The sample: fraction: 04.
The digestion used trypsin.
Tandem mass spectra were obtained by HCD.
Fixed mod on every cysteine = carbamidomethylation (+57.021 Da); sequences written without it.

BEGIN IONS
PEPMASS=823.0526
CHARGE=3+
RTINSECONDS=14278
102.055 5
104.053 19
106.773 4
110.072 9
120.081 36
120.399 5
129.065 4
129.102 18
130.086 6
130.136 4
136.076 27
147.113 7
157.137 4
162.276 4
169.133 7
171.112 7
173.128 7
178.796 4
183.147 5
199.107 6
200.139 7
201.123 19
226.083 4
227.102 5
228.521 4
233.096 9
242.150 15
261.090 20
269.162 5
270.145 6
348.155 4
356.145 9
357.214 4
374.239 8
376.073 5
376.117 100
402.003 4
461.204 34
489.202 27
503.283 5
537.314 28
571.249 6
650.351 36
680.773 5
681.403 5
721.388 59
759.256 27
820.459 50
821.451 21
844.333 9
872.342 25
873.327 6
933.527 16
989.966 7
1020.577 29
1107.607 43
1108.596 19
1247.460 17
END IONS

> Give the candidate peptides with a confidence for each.
* MEDIPEECENISSLVAFENLK	0.99

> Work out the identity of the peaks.
376.117 = b3, 721.388 = y6, 820.459 = y7, 1107.607 = y10, 650.351 = y5, 120.081 = imm(F), 461.204 = a4, 1020.577 = y9, 759.256 = int. PEECEN, 489.202 = b4, 261.090 = b2, 201.123 = int. IS, 104.053 = imm(M), 129.102 = y1-H2O, 1247.460 = b10, 356.145 = int. PEE, 844.333 = b7, 233.096 = a2, 374.239 = y3, 171.112 = int. VA, 989.966 = y17^2, 173.128 = int. IS-CO, 147.113 = y1, 199.107 = int. PE-CO, 130.086 = y1-NH3, 227.102 = int. PE, 102.055 = imm(E), 503.283 = y4, 357.214 = y3-NH3, 348.155 = int. AFE

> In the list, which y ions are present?
y1, y3, y4, y5, y6, y7, y9, y10 and y17.

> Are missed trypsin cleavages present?
No, none.

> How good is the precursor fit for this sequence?
m/z (calc) = 823.0504; error = +2.6 ppm.

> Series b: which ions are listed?
b2, b3, b4, b7 and b10.